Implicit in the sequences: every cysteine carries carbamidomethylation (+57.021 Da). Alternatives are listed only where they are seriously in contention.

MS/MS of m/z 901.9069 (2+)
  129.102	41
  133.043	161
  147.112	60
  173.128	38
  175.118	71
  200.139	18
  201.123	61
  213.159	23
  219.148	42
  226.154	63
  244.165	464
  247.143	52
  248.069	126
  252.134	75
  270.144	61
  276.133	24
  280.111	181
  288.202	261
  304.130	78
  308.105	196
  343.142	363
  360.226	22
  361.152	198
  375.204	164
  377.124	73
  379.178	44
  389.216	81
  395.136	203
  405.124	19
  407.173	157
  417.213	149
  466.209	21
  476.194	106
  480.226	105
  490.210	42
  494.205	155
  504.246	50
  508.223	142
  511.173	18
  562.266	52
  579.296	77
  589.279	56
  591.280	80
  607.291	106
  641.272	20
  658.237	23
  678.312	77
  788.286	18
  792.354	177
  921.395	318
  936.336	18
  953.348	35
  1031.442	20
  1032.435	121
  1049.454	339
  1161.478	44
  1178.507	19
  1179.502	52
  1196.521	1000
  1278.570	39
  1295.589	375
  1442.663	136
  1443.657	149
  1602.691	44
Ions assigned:
ion	m/z
y1 +K	147.112
y2 +P	244.165
y3 +M	375.204
y4 +E	504.246
y5 +S	591.280
y6 +S	678.312
y7 +N	792.354
y8 +E	921.395
y9 +Q	1049.454
y10 +F	1196.521
y11 +V	1295.589
y12 +F	1442.663
y13 +C	1602.691
b2 +LS	201.123
b3 +C	361.152
b4 +F	508.223
b5 +V	607.291
y1-H2O	129.102
y2-H2O	226.154
y9-H2O	1031.442
y9-NH3	1032.435
y10-H2O	1178.507
y10-NH3	1179.502
y11-NH3	1278.570
b3-H2O	343.142
b4-H2O	490.210
b5-H2O	589.279
a2	173.128
a4	480.226
a5	579.296
int. FV-CO	219.148
int. FV	247.143
int. SC	248.069
int. FQ	276.133
int. CF-CO	280.111
int. CF	308.105
int. SCF-H2O	377.124
int. SCF	395.136
int. CFV	407.173
int. SCFV	494.205
immonium C(cam)	133.043
y12 isotope	1443.657
Peptide: LSCFVFQENSSEMPK - firm
PTMs: only the fixed ones
Chemical formula: C78H119N19O26S2
Calculated mass: 1801.8015 Da
Bonds covered: 13 of 14
Observed mass: 1801.799 Da
Residues the ladder does not order: L1-S2

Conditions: Sample: Homo sapiens. Recorded for this sample: strain: K562; treatment: none (nuclear proteome); extract: nuclear extract, FASP digest; method: label-free, SAX fractionation; fraction: SAX pH 8. Frag. method: HCD.